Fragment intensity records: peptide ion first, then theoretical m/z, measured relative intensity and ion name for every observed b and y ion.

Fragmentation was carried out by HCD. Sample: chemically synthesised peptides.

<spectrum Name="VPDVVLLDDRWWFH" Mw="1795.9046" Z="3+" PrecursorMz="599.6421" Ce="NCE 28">
<mzs>156.077 197.128 303.145 312.155 411.224 416.206 473.720 510.292 587.775 644.317 693.851 743.385 800.899 849.425 851.487 1061.459 1174.543 1287.627</mzs>
<intensities>6000 1600 1999 3999 2400 800 7201 400 1600 4799 6401 4799 9999 8398 400 800 800 800</intensities>
<assignment>"y1" "b2" "y2" "b3" "b4" "y5++" "y6++" "b5" "y8++" "y9++" "y10++" "y11++" "y12++" "y13++" "b8" "y7" "y8" "y9"</assignment>
</spectrum>

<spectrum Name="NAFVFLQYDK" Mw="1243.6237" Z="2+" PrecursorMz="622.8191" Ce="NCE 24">
<mzs>147.113 186.087 262.140 333.156 407.211 425.203 432.224 456.745 530.279 553.262 565.798 579.293 666.346 692.377 813.414 820.435 912.483 1059.551 1130.588</mzs>
<intensities>300 4499 500 8100 200 1000 1899 200 800 1300 100 400 2199 400 9999 100 8798 8500 400</intensities>
<assignment>"y1" "b2" "y2" "b3" "y6++" "y3" "b4" "y7++" "y8++" "y4" "y9++" "b5" "y5" "b6" "y6" "b7" "y7" "y8" "y9"</assignment>
</spectrum>

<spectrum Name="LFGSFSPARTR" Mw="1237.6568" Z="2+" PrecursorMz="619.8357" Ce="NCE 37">
<mzs>175.119 261.160 276.167 300.682 318.181 344.198 405.213 417.733 461.249 489.759 563.294 600.358 687.390 834.458 921.490 963.505 978.512 1064.552 1125.580</mzs>
<intensities>5771 5668 1340 1546 2165 1237 515 1443 1546 3711 9999 3401 2474 1546 1134 825 5463 412 1031</intensities>
<assignment>"y1" "b2" "y2" "y5++" "b3" "y6++" "b4" "y7++" "y8++" "y9++" "y10++" "y5" "y6" "y7" "y8" "b9" "y9" "b10" "y10"</assignment>
</spectrum>

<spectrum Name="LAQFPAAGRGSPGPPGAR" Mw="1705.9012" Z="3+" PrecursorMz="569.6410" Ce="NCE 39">
<mzs>175.119 185.128 249.145 313.187 400.230 460.255 497.283 504.770 540.289 554.305 575.807 624.334 651.357 697.868 738.389 761.897 795.411 797.416</mzs>
<intensities>1500 1200 300 1300 400 100 500 300 800 300 1300 9999 1200 2900 200 1200 700 1100</intensities>
<assignment>"y1" "b2" "y5++" "b3" "y4" "b4" "y5" "y11++" "y12++" "y6" "y13++" "y14++" "y7" "y15++" "y8" "y16++" "y9" "y17++"</assignment>
</spectrum>

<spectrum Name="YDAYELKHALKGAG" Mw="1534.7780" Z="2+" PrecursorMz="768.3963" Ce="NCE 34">
<mzs>147.076 204.098 279.098 327.190 332.193 350.135 391.238 445.277 447.780 510.743 512.301 513.198 516.314 546.261 593.833 602.803 629.351 642.241 653.373 666.851 686.865 695.362 730.880 755.325 781.468 883.420 894.552 1023.595 1091.516 1186.658 1204.600 1257.695 1372.722</mzs>
<intensities>200 400 9999 200 5000 7402 100 1400 300 300 400 400 1100 600 800 300 1400 700 3200 700 1100 900 600 300 1400 200 1400 1600 1300 1100 1300 600 300</intensities>
<assignment>"y2" "y3" "b2" "y7++" "y4" "b3" "y8++" "y5" "y9++" "b8++" "y10++" "b4" "y6" "b9++" "y11++" "b10++" "y12++" "b5" "y7" "b11++" "y13++" "b12++" "b13++" "b6" "y8" "b7" "y9" "y10" "b9" "y11" "b10" "y12" "y13"</assignment>
</spectrum>

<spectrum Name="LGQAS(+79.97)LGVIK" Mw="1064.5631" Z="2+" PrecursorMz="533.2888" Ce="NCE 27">
<mzs>147.113 171.113 260.197 299.171 359.265 370.208 416.287 448.236 529.371 696.369 767.406 806.381 919.465 952.486</mzs>
<intensities>4599 3401 3300 4499 600 900 3100 3300 1500 3100 4099 400 300 9999</intensities>
<assignment>"y1" "b2" "y2" "b3" "y3" "b4" "y4" "y8++" "y5" "y6" "y7" "b8" "b9" "y9"</assignment>
</spectrum>

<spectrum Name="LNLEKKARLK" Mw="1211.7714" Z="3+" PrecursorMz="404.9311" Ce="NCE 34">
<mzs>147.113 228.134 260.197 308.219 341.218 372.266 416.298 436.787 477.298 487.335 493.329 533.840 550.351 615.430 743.525 872.568</mzs>
<intensities>600 3701 400 400 200 2600 900 1899 400 6401 4799 1000 9999 7900 4699 3401</intensities>
<assignment>"y1" "b2" "y2" "y5++" "b3" "y6++" "y3" "y7++" "b8++" "y4" "y8++" "b9++" "y9++" "y5" "y6" "y7"</assignment>
</spectrum>

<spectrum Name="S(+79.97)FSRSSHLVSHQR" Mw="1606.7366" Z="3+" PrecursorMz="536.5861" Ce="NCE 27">
<mzs>175.119 303.178 313.672 370.214 435.169 438.744 440.236 491.711 527.268 541.245 558.207 584.761 626.337 647.342 732.271 739.421 869.330</mzs>
<intensities>900 500 700 2199 4699 600 1400 3501 9999 1899 300 300 9901 1000 300 3000 1600</intensities>
<assignment>"y1" "y2" "y5++" "y6++" "b7++" "y7++" "y3" "b8++" "y4" "b9++" "b4" "b10++" "y5" "y11++" "b6" "y6" "b7"</assignment>
</spectrum>

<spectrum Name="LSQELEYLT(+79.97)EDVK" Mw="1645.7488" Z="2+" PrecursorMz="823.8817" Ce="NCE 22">
<mzs>147.113 246.181 361.208 458.225 490.251 571.309 671.265 700.351 723.824 767.340 784.349 863.415 947.412 976.499 1076.455 1189.539 1318.581</mzs>
<intensities>3501 1600 1999 5600 2500 4599 3899 4899 5297 3501 4399 2199 9999 3100 6498 5297 3401</intensities>
<assignment>"y1" "y2" "y3" "b4" "y4" "b5" "y5" "b6" "y11++" "y12++" "y6" "b7" "y7" "b8" "y8" "y9" "y10"</assignment>
</spectrum>

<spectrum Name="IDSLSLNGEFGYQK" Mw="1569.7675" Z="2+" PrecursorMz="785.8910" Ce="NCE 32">
<mzs>147.113 229.118 275.171 316.150 429.234 438.235 495.256 516.266 629.350 642.325 743.393 771.367 828.389 942.432 1055.516 1142.548 1255.632 1342.664 1457.691</mzs>
<intensities>1600 8798 2500 9999 500 2099 5600 1000 100 6098 100 1200 6801 8798 4799 9999 1300 1899 1300</intensities>
<assignment>"y1" "b2" "y2" "b3" "b4" "y3" "y4" "b5" "b6" "y5" "b7" "y6" "y7" "y8" "y9" "y10" "y11" "y12" "y13"</assignment>
</spectrum>